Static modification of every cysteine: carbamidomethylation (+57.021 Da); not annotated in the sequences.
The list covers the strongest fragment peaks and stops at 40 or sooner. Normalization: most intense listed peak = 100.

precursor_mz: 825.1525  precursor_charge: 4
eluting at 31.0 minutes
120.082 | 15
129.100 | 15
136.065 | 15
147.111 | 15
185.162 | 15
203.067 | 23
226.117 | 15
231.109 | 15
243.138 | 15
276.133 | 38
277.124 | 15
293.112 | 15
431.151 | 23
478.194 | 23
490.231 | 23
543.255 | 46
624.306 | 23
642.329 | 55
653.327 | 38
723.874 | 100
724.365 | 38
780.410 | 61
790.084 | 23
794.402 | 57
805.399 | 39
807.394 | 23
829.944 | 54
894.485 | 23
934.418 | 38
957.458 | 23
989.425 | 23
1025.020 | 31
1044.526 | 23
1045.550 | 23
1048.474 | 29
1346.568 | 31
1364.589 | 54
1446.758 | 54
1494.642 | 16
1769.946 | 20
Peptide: ELHYVYENNSDFQVIPTFGHIPTFNSTK - strong
Mods: none
Chemical formula: C152H217N37O46
Calculated mass: 3296.5778 Da
Error: +0.9 ppm
Cleavages seen: 13 of 27
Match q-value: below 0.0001
Measured neutral mass: 3296.581 Da
Residues the ladder does not order: E1-L2, H3-Y4, N9-S10, F12-Q13, P16-I21, P22-T27
Fragment ions: {"120.082": "imm(F)", "147.111": "y1", "203.067": "SD internal", "243.138": "b2", "276.133": "FQ internal", "293.112": "YE internal", "431.151": "NNSD internal", "478.194": "SDFQ internal", "490.231": "DFQV internal", "543.255": "b4", "624.306": "b5-H2O", "642.329": "b5", "723.874": "y13++", "780.410": "y14++", "794.402": "y7", "805.399": "b6", "829.944": "y15++", "934.418": "b7", "1025.020": "y18++", "1048.474": "b8", "1346.568": "b11-H2O", "1364.589": "b11", "1446.758": "y13", "1494.642": "b12-NH3", "1769.946": "y16-NH3"}

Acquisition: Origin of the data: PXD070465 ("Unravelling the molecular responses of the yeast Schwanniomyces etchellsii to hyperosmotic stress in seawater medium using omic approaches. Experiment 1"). Experimental condition: organism: Schwanniomyces etchellsii; strain: CECT 11406; material: yeast cells. Digestion was done with trypsin. Analysis was carried out on TripleTOF 6600+.